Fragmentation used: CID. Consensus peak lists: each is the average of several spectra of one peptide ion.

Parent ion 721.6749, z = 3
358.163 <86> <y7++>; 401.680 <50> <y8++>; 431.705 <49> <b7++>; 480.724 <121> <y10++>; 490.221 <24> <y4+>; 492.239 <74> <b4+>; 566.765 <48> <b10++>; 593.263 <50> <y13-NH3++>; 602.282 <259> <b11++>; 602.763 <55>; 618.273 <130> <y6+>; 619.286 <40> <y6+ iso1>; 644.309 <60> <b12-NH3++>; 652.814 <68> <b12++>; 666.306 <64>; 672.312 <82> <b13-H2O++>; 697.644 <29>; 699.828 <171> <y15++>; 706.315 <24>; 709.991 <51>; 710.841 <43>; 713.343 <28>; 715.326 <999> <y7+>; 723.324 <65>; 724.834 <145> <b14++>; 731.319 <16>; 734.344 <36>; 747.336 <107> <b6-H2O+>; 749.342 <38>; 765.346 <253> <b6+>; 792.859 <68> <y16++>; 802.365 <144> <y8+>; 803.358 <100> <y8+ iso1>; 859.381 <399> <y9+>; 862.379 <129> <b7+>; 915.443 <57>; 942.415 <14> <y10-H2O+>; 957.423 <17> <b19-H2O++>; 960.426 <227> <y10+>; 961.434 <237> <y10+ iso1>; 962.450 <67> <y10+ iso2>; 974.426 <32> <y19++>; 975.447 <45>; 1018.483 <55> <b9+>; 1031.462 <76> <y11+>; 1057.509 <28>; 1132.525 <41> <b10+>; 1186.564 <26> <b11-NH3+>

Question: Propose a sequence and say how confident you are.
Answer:
1. SKFESWPVGNATGSPGAEEGR (0.99)

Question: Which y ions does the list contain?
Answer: y4, y6, y7, y8, y9, y10, y11, y15, y16 and y19.

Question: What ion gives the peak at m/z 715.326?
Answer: That peak, m/z 715.326, is y7+: the last 7 residues (PGAEEGR), charge 1+.

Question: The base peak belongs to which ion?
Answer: m/z 715.326 is labelled y7+, which refers to the last 7 residues (PGAEEGR), charge 1+.